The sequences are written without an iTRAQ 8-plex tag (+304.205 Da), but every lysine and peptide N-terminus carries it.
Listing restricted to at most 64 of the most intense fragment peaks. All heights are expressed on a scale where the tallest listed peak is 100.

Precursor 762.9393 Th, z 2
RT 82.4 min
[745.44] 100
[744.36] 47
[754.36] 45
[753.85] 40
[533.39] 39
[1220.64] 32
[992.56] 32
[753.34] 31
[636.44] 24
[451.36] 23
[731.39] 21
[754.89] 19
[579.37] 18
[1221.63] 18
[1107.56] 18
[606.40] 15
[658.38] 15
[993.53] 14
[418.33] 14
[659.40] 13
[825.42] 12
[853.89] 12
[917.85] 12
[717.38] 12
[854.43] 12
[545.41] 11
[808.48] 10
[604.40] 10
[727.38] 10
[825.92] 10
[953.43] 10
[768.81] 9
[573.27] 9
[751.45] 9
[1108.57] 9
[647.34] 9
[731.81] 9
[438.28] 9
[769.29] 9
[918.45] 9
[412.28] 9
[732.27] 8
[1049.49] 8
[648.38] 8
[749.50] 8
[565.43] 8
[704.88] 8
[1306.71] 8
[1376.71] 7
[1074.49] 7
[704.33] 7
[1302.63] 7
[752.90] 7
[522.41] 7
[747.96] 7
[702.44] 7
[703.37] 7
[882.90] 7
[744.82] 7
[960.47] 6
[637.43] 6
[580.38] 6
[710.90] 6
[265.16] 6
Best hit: IDALNENK (0.99)
PTMs: only the fixed ones
Explained intensity: 27%
Bond coverage: 6 of 7
Organism: Bos taurus
Residues the ladder does not order: N5-E6
Identified fragments: 451.36 y1; 565.43 y2; 808.48 y4; 992.56 y6; 1107.56 y7; 418.33 b1; 533.39 b2; 604.40 b3; 717.38 b4; 960.47 b6; 1074.49 b7; 545.41 y7-H2O²⁺; 754.36 p-H2O²⁺; 993.53 y6 isotope; 1108.57 y7 isotope

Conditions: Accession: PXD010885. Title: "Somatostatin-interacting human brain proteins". Sample species: Homo sapiens. Conditions of this sample: material: brain frontal lobe extract; clinical group: non-dementia postmortem; extract: streptavidin affinity capture eluate with biotinylated somatostatin peptide baits; mixed baits: SST28, SST14, SST14Δ7–10 control. The proteins underwent trypsin digestion. The measurements used Orbitrap Fusion ETD as the mass spectrometer and CID for fragmentation. Fragment m/z values are accurate only to about 0.5.